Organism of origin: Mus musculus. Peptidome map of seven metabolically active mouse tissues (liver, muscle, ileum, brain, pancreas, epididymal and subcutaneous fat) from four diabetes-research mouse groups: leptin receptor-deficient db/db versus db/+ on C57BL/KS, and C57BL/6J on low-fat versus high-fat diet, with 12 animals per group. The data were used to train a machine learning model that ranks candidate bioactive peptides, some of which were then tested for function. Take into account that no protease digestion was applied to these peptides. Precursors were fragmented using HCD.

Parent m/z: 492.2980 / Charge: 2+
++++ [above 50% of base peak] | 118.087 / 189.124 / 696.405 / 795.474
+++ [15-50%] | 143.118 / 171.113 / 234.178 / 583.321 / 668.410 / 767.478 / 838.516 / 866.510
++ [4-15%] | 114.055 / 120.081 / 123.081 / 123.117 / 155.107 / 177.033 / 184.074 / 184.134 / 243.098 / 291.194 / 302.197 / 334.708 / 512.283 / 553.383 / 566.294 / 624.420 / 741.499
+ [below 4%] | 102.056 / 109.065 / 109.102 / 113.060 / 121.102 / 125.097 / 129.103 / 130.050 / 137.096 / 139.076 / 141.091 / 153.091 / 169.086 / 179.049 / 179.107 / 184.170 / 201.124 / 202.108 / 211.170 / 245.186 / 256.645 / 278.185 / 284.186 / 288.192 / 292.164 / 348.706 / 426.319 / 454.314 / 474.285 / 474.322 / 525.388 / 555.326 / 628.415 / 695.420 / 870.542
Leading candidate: [Acetyl]-AELRALVAV (high)
Molecular formula: C44H78N12O13
Calculated mass: 982.5811 Da
Bond coverage: 8 of 8
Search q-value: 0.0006
Order taken from the database: none
Labelled peaks: 102.056 (imm E), 114.055 (b(1)), 118.087 (y(1)), 171.113 (y(2)-18), 189.124 (y(2)), 243.098 (b(2)), 256.645 (b(4)^2), 288.192 (y(3)), 292.164 (b(5)^2), 348.706 (b(6)^2), 454.314 (internal-LRAL), 512.283 (b(4)), 555.326 (a(5)), 566.294 (b(5)-17), 583.321 (b(5)), 628.415 (y(6)), 668.410 (a(6)), 696.405 (b(6)), 741.499 (y(7)), 767.478 (a(7)), 795.474 (b(7)), 838.516 (a(8)), 866.510 (b(8)), 870.542 (y(8))